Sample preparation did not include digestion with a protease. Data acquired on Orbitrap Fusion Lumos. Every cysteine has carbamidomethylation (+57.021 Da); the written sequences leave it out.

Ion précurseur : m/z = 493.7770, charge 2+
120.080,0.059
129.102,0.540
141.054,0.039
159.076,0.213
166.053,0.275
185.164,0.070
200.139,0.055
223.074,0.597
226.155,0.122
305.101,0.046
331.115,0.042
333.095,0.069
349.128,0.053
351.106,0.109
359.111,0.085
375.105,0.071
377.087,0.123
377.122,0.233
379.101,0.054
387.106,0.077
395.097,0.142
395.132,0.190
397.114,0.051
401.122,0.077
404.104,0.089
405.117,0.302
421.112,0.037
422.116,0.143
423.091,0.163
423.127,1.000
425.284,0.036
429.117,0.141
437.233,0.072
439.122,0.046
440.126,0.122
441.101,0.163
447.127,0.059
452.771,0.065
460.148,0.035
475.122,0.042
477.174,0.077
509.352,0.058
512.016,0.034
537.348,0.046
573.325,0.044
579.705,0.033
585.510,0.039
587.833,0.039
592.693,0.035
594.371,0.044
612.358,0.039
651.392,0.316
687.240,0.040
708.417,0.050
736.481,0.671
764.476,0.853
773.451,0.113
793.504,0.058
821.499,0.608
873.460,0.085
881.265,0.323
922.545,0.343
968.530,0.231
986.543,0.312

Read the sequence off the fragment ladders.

The neutral mass calculated from the precursor m/z 493.7770 and charge 2+ is 985.539 Da.

y ions: C-terminus first, starting mass water plus a proton (19.018):
y1 166.053: +147.035 = M(+15.99)
y2 223.074: +57.021 = G
y? 873.460: +650.386 = residues left unassigned
From the last y ion to the whole peptide (MH+): 113.09 = L/I

Reading the b ions from the N-terminus, with a proton (1.007) as the start:
b? 537.348: +536.341 = residues left unassigned
b? 594.371: +57.023 = G
b? 651.392: +57.021 = G
b? 764.476: +113.084 = L/I
b? 821.499: +57.023 = G
Taking water and the last b ion from MH+ leaves 147.04 = M(+15.99)

Joining the ladders at b 537.348 and y 873.460: 423.25 = residues left unassigned

Sequence with mass gaps: L[423.25 Da]GGLGM(+15.99). Read L as L or I.

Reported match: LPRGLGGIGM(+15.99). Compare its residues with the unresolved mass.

PRGL weighs 423.259, for the gap of 423.25.
The whole peptide comes to 985.538 Da, against 985.539 measured.

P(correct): 99%
Annotation: 166.053 (y1 +M(+15.99)), 223.074 (y2 +G), 873.460 (y9), 437.233 (y9(2+)), 537.348 (b5), 594.371 (b6 +G), 651.392 (b7 +G), 764.476 (b8 +I), 821.499 (b9 +G), 159.076 (y2-CH4SO), 509.352 (a5), 736.481 (a8), 793.504 (a9), 986.543 (parent)